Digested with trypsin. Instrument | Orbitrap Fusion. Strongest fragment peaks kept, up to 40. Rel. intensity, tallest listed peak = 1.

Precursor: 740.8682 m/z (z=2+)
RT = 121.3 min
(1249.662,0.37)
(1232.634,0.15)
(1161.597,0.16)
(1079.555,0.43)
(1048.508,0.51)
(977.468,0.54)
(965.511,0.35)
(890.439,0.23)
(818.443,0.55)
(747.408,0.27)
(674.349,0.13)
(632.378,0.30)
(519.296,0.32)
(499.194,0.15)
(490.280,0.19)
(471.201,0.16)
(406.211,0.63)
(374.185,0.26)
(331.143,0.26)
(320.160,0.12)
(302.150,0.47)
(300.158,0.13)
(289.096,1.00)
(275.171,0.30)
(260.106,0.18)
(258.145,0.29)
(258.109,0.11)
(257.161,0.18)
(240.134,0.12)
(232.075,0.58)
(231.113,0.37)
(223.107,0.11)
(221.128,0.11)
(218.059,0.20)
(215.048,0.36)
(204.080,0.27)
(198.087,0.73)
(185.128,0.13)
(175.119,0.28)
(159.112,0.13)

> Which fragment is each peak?
a2 204.080, int. C[Carbamidomethyl]G 218.059, b2 232.075, y2-H2O 257.161, y2-NH3 258.145, int. MQ 260.106, y2 275.171, b3 289.096, int. C[Carbamidomethyl]GL 331.143, y3 406.211, b5-NH3 499.194, y4 519.296, y5 632.378, y6 747.408, y7 818.443, y8 965.511, y9 1079.555, y11-NH3 1232.634, y11 1249.662

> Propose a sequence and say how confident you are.
AC[Carbamidomethyl]GLNFADLLMQK
How sure: 99%
Could also be: none found

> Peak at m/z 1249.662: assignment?
The ion at m/z 1249.662 is y11, corresponding to the last 11 residues (GLNFADLLMQK), charge 1+.

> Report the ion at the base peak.
For m/z 289.096, the assignment is b3: the first 3 residues (ACG), charge 1+.

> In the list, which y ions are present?
y2, y3, y4, y5, y6, y7, y8, y9 and y11.

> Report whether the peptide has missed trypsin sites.
Zero.